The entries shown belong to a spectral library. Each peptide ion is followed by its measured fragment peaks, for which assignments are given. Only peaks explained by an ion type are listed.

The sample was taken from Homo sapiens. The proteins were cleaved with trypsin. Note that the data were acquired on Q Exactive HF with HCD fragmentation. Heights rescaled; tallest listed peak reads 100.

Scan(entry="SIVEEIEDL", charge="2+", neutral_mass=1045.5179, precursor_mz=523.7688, peak_list={84.045: (7, "imm. E-H2O"), 86.097: (100, "imm. L/I"), 88.040: (5, "imm. D"), 102.055: (9, "imm. E"), 132.102: (26, "y1+"), 173.129: (20, "a2+"), 183.113: (4, "b2-H2O+"), 201.124: (22, "b2+"), 215.139: (4, "internal EI-CO"), 227.066: (4, "internal ED-H2O"), 229.118: (12, "y2-H2O+"), 243.134: (5, "internal EI"), 245.077: (3, "internal ED"), 247.129: (17, "y2+"), 259.093: (5, "internal EE"), 300.193: (5, "b3+"), 354.167: (2, "internal EEI-H2O"), 358.162: (14, "y3-H2O+"), 372.177: (3, "internal EEI"), 411.226: (3, "b4-H2O+"), 429.235: (5, "b4+"), 471.247: (3, "y4-H2O+"), 540.268: (4, "b5-H2O+"), 558.277: (7, "b5+")})
Match probability: 0.99